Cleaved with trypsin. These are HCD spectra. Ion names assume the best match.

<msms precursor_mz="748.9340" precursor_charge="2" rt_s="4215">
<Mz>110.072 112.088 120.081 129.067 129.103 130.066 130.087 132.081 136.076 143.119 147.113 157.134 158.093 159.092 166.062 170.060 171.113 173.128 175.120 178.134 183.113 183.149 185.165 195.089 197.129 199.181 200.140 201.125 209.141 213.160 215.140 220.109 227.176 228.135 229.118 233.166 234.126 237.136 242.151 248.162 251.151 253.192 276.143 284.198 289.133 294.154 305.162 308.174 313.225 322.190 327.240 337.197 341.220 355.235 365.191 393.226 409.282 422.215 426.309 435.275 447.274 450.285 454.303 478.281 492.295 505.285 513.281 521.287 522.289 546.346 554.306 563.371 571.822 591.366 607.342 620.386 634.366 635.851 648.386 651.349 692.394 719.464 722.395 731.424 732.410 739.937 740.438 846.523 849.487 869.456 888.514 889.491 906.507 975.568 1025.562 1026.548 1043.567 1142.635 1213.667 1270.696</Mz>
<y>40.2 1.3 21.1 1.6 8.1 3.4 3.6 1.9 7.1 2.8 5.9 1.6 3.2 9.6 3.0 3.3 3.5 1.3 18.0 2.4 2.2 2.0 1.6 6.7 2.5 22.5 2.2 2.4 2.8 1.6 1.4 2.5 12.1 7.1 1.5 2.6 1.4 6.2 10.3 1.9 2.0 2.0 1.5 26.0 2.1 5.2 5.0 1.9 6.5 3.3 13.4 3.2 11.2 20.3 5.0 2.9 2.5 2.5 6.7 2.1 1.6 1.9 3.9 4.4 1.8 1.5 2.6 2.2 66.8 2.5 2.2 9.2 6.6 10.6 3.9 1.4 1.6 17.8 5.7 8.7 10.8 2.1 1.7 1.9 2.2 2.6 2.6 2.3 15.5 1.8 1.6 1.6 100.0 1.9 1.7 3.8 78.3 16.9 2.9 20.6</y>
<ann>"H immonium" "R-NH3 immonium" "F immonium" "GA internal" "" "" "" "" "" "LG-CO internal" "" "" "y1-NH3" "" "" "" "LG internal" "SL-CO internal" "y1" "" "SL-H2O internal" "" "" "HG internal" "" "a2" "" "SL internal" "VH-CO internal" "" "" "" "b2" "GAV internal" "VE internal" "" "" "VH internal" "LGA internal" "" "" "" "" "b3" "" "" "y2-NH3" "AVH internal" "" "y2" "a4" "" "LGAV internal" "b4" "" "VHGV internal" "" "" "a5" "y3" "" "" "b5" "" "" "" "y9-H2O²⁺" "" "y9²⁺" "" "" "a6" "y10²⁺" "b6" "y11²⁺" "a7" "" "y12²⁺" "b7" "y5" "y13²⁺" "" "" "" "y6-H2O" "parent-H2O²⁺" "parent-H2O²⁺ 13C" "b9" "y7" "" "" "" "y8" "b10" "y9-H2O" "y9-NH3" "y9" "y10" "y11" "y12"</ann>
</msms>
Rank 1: LLGAVHGVVESLFR
How sure: very high, 99%
Modified residues: none; Theoretical neutral mass: 1495.8511 Da; Bond coverage: 12 of 13; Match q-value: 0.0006; Precursor neutral mass: 1495.853 Da; Cleavage: one end was not made by the enzyme; Order taken from the database: none